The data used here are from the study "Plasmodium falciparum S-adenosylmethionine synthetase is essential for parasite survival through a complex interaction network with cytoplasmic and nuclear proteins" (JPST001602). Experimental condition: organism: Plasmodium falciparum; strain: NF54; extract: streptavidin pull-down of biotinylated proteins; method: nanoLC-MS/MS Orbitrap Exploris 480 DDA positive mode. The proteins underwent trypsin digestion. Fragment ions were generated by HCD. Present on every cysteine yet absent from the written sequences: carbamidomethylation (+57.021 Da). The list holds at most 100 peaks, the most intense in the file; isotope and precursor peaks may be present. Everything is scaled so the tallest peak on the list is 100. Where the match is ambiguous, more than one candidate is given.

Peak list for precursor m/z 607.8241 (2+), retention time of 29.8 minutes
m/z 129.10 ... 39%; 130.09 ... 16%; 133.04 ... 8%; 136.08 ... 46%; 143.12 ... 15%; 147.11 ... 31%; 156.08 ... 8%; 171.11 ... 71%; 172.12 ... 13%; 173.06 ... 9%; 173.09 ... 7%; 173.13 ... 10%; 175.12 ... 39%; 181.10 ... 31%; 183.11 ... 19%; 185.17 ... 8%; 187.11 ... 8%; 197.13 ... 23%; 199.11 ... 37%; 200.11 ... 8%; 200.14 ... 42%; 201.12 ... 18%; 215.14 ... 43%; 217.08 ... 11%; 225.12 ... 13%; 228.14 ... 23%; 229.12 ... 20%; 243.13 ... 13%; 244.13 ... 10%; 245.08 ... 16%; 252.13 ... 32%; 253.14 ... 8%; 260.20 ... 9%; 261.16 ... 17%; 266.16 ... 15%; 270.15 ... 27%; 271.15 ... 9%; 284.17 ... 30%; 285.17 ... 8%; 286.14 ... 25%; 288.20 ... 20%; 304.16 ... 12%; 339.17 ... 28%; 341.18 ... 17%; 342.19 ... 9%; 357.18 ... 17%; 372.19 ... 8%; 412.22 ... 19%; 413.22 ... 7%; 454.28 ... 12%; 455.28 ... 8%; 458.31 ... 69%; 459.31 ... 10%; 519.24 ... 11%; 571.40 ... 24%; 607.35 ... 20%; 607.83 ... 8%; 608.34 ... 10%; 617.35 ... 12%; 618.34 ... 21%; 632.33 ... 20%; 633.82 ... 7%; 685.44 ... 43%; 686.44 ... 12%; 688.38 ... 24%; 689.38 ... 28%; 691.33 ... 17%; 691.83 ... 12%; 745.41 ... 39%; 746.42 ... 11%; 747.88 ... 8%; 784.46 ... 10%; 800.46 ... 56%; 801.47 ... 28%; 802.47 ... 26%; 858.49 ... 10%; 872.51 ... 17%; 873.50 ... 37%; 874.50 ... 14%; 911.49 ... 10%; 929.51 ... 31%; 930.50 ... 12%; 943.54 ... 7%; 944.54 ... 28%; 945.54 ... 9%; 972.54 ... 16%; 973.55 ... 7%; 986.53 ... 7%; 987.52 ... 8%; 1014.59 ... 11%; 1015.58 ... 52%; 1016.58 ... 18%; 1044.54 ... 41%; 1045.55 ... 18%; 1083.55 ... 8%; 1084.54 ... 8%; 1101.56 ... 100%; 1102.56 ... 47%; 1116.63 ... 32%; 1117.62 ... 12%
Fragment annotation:
175.12	y1
288.20	y2
458.31	y4
571.40	y5
685.44	y6
800.46	y7
929.51	y8
1044.54	y9
1101.56	y10
171.11	b2
286.14	b3
911.49	y8-H2O
1083.55	y10-H2O
1084.54	y10-NH3
143.12	a2
172.12	b2 M+1
459.31	y4 M+1
801.47	y7 M+1
802.47	y7 M+2
1045.55	y9 M+1
1102.56	y10 M+1
Best hit: LGDEDNLGLLR [very high, 99%]
Modified residues: none
Formula: C51H87N15O19
Theoretical neutral mass: 1213.6303 Da
Explained intensity: 34%
Order not shown by the fragments: G8-L9
Likely interfering peptide: EINILLEENK (2+, m/z 607.84): y1 147.11, b2 243.13, y2 261.16, b3 357.18, y4 519.24, y5 632.33, y6 745.41, y7 858.49, y8 972.54